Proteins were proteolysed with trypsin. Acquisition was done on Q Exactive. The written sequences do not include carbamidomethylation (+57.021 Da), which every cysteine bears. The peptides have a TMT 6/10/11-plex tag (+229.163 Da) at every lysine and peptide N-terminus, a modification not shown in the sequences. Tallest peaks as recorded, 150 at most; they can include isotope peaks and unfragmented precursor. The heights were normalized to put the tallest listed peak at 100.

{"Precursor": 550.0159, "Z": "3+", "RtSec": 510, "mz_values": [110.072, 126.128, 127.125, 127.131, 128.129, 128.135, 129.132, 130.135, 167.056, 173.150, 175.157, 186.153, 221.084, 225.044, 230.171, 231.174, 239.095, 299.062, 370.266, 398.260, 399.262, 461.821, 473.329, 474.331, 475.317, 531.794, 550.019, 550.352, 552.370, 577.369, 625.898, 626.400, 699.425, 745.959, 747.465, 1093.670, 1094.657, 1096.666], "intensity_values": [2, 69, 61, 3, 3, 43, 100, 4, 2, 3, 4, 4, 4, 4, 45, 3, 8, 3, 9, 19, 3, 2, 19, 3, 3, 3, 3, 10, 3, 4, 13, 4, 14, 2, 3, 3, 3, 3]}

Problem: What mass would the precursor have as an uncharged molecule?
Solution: A neutral mass of 1647.026 Da follows from (m/z − 1.00728) × 3.

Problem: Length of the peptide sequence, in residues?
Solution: Its length is 9 residues.

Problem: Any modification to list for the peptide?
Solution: No, none.

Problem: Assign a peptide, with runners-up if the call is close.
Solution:
- PAPPKPEPK: 0.99

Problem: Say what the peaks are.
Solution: 473.329 (y2+), 699.425 (y4+), 577.369 (y6++), 625.898 (y7++), 398.260 (b2+), 475.317 (b5++), 370.266 (a2+), 550.019 (parent+++), 552.370 (internal-PPK), 230.171 (tag ion), 126.128 (tag reporter), 127.125 (tag reporter), 127.131 (tag reporter), 128.129 (tag reporter), 128.135 (tag reporter), 129.132 (tag reporter), 130.135 (tag reporter), 231.174 (tag ion iso1), 399.262 (b2+ iso1), 474.331 (y2+ iso1), 626.400 (y7++ iso1)

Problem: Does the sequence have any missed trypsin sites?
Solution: There are none.

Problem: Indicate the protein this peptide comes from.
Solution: High mobility group nucleosome-binding domain-containing protein 3 (hmgn3, E9QH74), residues 34 to 42 (other genes whose proteins hold it: 1).

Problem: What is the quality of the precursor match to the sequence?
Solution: With a calculated m/z of 550.0182, the error comes to -4.2 ppm.